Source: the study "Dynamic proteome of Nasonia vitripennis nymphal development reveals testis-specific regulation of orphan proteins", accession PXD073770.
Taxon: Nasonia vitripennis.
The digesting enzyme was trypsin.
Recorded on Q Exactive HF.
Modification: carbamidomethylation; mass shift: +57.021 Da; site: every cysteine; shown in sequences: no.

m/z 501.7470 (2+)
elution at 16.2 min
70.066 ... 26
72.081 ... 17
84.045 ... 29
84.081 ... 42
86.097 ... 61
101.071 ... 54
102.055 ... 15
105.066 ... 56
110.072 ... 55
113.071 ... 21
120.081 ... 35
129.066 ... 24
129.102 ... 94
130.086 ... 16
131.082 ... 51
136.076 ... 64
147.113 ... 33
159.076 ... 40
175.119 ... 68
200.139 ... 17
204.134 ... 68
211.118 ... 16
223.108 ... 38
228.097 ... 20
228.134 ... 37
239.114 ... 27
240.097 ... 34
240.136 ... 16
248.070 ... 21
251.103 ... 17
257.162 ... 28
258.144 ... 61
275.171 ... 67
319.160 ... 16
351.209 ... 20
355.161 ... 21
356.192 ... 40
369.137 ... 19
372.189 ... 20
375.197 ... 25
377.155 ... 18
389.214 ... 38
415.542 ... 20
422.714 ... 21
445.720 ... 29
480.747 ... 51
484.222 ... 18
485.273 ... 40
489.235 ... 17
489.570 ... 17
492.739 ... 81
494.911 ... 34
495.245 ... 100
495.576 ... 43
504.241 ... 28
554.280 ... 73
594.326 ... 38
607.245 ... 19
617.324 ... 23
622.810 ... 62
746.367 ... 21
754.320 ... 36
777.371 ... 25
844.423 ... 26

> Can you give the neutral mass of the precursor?
In daltons, 1001.479, from (m/z − 1.00728) × 2.

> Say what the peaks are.
84.081: Imm-K-NH3, 120.081: Imm-F, 129.102: y1-H2O, 130.086: y1-NH3, 131.082: a2, 136.076: Imm-Y, 147.113: y1, 159.076: b2, 204.134: y2, 228.097: b3-H2O, 319.160: y3, 422.714: y7^2+, 492.739: precursor-H2O^2+, 594.326: y5, 844.423: y7

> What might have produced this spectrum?
1. GTSYFKDGK, 0.99
Likely also present: QQELEAER/2 at m/z 501.75, with 175.119: y1, 375.197: y3, 504.241: y4, 617.324: y5, 746.367: y6